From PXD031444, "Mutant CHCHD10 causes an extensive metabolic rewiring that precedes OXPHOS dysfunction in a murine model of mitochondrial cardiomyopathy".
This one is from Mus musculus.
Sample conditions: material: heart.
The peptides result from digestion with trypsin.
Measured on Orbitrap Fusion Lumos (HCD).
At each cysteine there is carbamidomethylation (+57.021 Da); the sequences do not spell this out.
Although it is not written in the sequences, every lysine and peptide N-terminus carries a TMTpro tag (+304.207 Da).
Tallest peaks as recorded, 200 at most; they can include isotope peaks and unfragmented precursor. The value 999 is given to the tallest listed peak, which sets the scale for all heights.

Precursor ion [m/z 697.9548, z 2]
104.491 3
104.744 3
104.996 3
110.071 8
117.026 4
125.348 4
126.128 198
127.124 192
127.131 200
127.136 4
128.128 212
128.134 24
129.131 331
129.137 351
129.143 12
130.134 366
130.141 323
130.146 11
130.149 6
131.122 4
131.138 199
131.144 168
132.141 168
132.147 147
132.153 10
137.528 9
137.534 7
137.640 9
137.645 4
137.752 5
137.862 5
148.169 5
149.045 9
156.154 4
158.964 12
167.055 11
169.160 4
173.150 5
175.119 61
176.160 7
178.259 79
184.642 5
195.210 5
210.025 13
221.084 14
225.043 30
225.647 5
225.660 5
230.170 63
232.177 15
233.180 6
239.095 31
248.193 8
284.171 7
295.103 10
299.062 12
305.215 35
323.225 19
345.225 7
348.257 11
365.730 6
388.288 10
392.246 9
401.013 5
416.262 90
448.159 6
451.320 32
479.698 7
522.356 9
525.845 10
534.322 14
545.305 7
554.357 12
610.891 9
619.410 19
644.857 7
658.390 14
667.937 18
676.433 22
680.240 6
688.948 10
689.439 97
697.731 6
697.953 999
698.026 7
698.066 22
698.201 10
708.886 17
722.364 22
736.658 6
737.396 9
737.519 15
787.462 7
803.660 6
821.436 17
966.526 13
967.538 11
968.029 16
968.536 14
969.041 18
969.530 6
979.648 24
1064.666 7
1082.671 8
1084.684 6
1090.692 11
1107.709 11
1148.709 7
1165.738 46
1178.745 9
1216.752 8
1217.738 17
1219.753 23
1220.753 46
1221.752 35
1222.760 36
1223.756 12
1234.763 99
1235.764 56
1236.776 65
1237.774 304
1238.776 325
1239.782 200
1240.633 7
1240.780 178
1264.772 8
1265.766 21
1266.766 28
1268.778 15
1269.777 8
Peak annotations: 175.119 is y_1, 345.225 is y_3, 416.262 is y_4, 545.305 is y_5, 658.390 is y_6, 737.519 is b_1, 979.648 is b_3, 525.845 is b_4++, 1107.709 is b_5, 554.357 is b_5++, 610.891 is b_6++, 688.948 is parent-H2O++, 689.439 is parent-NH3++, 697.953 is parent++, 305.215 is cleaved tag, 126.128 is reporter ion, 127.124 is reporter ion, 127.131 is reporter ion, 127.136 is reporter ion, 128.128 is reporter ion, 128.134 is reporter ion, 129.131 is reporter ion, 129.137 is reporter ion, 129.143 is reporter ion, 130.134 is reporter ion, 130.141 is reporter ion, 130.146 is reporter ion, 131.138 is reporter ion, 131.144 is reporter ion, 132.141 is reporter ion, 132.147 is reporter ion, 132.153 is reporter ion
First choice: KLEAGIR
Probability correct: 98%
Modified residues: only the fixed ones | Chemical formula: C50[13C]14H113N13[15N]4O16 | Calculated mass: 1393.8902 Da | Bond coverage: 6 of 6 | From protein: ATP-dependent RNA helicase A (Dhx9, O70133) | Residues: 499-505 | Protein's organism: Mus musculus